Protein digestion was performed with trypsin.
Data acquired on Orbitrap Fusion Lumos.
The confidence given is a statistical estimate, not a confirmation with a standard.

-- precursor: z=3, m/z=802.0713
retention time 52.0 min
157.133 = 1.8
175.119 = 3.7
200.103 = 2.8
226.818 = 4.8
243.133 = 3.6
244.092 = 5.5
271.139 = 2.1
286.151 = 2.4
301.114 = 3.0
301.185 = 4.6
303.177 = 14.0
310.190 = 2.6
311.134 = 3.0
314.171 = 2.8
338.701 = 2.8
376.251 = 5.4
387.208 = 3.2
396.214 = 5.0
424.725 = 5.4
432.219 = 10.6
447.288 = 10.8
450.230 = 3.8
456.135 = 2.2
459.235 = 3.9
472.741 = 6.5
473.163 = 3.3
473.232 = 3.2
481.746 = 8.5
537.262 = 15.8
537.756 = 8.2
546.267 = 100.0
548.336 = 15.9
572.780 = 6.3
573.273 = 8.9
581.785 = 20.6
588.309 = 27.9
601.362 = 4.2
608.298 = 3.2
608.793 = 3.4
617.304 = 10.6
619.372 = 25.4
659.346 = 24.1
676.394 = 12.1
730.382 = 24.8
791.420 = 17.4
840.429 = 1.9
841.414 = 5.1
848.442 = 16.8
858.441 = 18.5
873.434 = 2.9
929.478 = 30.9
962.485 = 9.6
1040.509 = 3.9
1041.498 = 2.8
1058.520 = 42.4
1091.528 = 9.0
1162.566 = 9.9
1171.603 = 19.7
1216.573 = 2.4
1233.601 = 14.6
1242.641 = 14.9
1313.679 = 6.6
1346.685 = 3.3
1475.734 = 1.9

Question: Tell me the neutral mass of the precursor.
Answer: It is 2403.192 Da, since (m/z − 1.00728) × 3 gives that value.

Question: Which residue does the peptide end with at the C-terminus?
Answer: Arginine, R.

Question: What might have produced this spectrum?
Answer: [TMTpro]-AATAGN[Deamidated]GNEAAIEAQAAGVEQR
Estimated probability: 99%

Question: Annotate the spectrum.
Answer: y10 (1058.52) | y9 (929.48) | y5 (588.31) | b4 (619.37) | y7 (730.38) | y6 (659.35) | y11 (1171.60) | y8 (858.44) | b6 (791.42) | b7 (848.44) | b3 (548.34) | y12 (1242.64) | b11 (1233.60) | y2 (303.18) | b5 (676.39) | b2 (447.29) | y3 (432.22) | b10 (1162.57) | b8 (962.49) | b9 (1091.53) | y13 (1313.68) | int NE (244.09) | b1 (376.25) | y8-NH3 (841.41) | b4-H2O (601.36) | y10-H2O (1040.51) | y1 (175.12) | int IE (243.13) | b12 (1346.69) | int GNE (301.11) | y10-NH3 (1041.50) | int AQ (200.10) | int AIE (314.17) | y2-NH3 (286.15) | b11-NH3 (1216.57) | int AQA (271.14) | b13 (1475.73) | y8-H2O (840.43)

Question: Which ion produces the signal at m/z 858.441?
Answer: m/z 858.441 is y8: the last 8 residues (QAAGVEQR), charge 1+.

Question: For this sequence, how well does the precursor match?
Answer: The theoretical value, m/z 802.0723, yields a relative error of -1.3 ppm.